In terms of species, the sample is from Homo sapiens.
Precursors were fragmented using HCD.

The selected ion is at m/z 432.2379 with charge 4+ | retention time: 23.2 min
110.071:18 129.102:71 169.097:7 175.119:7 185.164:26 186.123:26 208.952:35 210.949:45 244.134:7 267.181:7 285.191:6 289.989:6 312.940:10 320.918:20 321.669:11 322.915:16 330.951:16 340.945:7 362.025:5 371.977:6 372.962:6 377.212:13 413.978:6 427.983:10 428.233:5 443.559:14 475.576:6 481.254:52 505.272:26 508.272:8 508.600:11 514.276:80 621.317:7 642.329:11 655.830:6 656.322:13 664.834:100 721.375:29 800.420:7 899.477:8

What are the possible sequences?
GKVISSREQVHQTTR, confident

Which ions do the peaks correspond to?
m/z 664.834: y11 2+
m/z 514.276: y13 3+
m/z 481.254: y12 3+
m/z 721.375: y12 2+
m/z 186.123: b2
m/z 505.272: y4
m/z 110.071: Imm-H
m/z 443.559: y11 3+
m/z 656.322: y11-NH3 2+
m/z 377.212: y3
m/z 642.329: y5
m/z 321.669: y5 2+
m/z 427.983: prec-NH3 4+
m/z 169.097: b2-NH3
m/z 267.181: b3-H2O
m/z 175.119: y1
m/z 621.317: y10 2+
m/z 244.134: y4-H2O 2+
m/z 655.830: y11-H2O 2+
m/z 285.191: b3
m/z 428.233: prec-NH3 4+ M+1

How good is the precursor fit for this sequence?
By calculation the m/z is 432.2393, which means an error of -3.3 ppm.

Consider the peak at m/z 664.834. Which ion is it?
m/z 664.834: y11 2+, the last 11 residues (SSREQVHQTTR), charge 2+.

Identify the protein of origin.
Keratin, type I cytoskeletal 17 (KRT17, Q04695), residues 418 to 432.

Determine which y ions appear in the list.
y1, y3, y4, y5, y10, y11, y12 and y13.